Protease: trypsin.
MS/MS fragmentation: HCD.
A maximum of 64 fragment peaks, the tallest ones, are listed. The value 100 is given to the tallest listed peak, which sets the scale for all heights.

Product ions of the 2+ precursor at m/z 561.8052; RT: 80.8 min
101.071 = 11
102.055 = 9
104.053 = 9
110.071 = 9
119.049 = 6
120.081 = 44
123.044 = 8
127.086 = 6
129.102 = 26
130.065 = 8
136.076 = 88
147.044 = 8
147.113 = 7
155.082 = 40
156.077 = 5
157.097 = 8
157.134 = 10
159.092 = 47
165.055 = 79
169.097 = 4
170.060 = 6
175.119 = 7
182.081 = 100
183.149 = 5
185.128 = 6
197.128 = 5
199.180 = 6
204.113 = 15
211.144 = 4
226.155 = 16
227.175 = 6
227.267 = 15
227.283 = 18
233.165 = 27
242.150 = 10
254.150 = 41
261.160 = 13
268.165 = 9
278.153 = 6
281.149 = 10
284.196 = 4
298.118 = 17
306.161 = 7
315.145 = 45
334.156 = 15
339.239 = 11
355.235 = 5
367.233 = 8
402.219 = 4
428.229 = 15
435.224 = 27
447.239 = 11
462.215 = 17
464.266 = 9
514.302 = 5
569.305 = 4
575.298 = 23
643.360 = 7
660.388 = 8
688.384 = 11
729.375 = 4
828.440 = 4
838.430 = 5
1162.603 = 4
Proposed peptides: {"LFWQLPGVY": "99%"}
Chemical formula: C58H79N11O12; Share of listed intensity explained: 50%; Neutral mass: 1121.596 Da; Residues the ladder does not order: L1-F2, P6-G7
Peak assignments: imm Q (101.07) | imm F (120.08) | imm Y (136.08) | imm W (159.09) | y1 (182.08) | a2 (233.17) | int(PGV) (254.15) | b2 (261.16) | int(LPG) (268.17) | y2 (281.15) | int(LPGV) (367.23) | int(WQL) (428.23) | y4 (435.22) | b3 (447.24) | int(FWQ) (462.22) | b4 (575.30) | a5 (660.39) | b5 (688.38)